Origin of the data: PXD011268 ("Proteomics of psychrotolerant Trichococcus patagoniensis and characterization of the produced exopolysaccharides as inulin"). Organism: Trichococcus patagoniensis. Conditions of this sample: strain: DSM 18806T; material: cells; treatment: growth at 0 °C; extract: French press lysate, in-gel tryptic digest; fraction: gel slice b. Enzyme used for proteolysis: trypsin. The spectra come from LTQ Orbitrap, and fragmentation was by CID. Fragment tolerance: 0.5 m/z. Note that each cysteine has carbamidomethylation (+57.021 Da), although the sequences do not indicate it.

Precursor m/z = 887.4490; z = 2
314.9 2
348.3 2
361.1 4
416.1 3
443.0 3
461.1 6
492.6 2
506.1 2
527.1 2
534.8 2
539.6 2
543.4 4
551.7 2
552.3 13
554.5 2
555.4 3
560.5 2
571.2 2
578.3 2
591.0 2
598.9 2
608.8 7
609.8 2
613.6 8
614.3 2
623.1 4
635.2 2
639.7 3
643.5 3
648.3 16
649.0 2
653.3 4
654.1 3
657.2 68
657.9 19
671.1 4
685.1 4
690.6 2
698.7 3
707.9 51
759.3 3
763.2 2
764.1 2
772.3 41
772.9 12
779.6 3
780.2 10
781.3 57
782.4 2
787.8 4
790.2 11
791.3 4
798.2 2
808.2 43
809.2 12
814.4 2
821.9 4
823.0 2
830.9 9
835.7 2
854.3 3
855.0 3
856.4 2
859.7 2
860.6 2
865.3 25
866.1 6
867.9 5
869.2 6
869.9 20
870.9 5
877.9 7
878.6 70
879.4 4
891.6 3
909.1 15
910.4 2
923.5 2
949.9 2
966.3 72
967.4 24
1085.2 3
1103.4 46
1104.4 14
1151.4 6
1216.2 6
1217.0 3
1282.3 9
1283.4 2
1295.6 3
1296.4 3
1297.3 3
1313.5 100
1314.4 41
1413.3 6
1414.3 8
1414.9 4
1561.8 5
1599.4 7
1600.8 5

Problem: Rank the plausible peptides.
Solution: LVFTPLHGTGQMMGER, high, 99%

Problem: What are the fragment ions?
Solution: {"y12": 1313.5, "y9": 966.3, "p-H2O²⁺": 878.6, "y12²⁺": 657.2, "y14²⁺": 781.3, "y13²⁺": 707.9, "y10": 1103.4, "y7 or b7": 808.2, "y14-H2O²⁺": 772.3, "y12 M+1": 1314.4, "b8": 865.3, "y9 M+1": 967.4, "y12-H2O²⁺": 648.3, "y8": 909.1, "y10 M+1": 1104.4, "y10²⁺": 552.3, "b7-H2O or y7-H2O": 790.2, "a7": 780.2, "b12": 1282.3, "y15²⁺": 830.9, "b4": 461.1, "b11": 1151.4, "y5": 623.1, "y3": 361.1, "b6-H2O": 653.3, "b6": 671.1, "y12-NH3": 1296.4, "y10-H2O": 1085.2, "y12-H2O": 1295.6, "y12-NH3 M+1": 1297.3, "b4-H2O": 443.0, "b12 M+1": 1283.4}

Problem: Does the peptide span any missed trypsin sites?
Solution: Missed sites: 0.

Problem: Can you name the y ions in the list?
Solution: y3, y5, y8, y9, y10, y12, y13, y14 and y15.